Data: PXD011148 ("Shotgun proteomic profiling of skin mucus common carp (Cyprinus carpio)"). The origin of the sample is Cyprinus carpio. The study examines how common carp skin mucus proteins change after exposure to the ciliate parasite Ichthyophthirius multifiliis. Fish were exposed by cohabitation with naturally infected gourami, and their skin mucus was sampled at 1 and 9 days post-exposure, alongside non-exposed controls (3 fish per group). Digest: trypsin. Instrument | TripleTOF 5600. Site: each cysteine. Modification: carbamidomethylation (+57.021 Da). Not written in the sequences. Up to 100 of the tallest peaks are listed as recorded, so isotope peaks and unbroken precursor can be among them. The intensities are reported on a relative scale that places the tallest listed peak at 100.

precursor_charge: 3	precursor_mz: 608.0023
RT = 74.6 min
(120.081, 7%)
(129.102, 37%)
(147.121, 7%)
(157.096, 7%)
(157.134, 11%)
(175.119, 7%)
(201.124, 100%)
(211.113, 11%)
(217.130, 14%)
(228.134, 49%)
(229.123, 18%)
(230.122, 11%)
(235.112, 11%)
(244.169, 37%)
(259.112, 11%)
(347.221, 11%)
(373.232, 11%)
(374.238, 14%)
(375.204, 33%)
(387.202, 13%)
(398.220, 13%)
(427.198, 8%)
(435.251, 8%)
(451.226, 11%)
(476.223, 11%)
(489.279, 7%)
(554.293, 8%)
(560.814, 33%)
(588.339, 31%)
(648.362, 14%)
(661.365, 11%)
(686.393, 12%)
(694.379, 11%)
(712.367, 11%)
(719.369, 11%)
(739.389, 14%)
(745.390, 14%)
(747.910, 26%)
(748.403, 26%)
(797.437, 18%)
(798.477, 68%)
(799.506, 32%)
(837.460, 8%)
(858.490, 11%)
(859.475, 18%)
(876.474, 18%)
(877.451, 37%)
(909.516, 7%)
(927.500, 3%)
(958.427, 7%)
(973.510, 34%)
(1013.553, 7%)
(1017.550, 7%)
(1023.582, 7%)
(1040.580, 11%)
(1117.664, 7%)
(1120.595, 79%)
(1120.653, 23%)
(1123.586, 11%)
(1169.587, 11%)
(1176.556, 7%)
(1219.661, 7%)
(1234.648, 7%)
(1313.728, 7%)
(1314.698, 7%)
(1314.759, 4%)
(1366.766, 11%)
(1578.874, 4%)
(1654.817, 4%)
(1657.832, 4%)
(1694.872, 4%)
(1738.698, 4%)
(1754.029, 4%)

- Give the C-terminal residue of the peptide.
  It is lysine (K).

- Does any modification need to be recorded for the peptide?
  No, there is none to report.

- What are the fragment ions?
  244.169 is y(2) | 748.403 is y(7) | 1023.582 is y(9) | 1120.595 is y(10) | 560.814 is y(10)^2 | 1219.661 is y(11) | 1366.766 is y(12) | 747.910 is y(13)^2 | 797.437 is y(14)^2 | 229.123 is b(2) | 129.102 is y(1)-18 | 228.134 is y(5)-18^2 | 858.490 is y(8)-18 | 859.475 is y(8)-17 | 739.389 is y(13)-17^2 | 745.390 is b(13)-18^2 | 201.124 is a(2) | 375.204 is internal VQF | 120.081 is imm. F

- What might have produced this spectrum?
    DIVQFVPFKQFASAPK, probability 0.99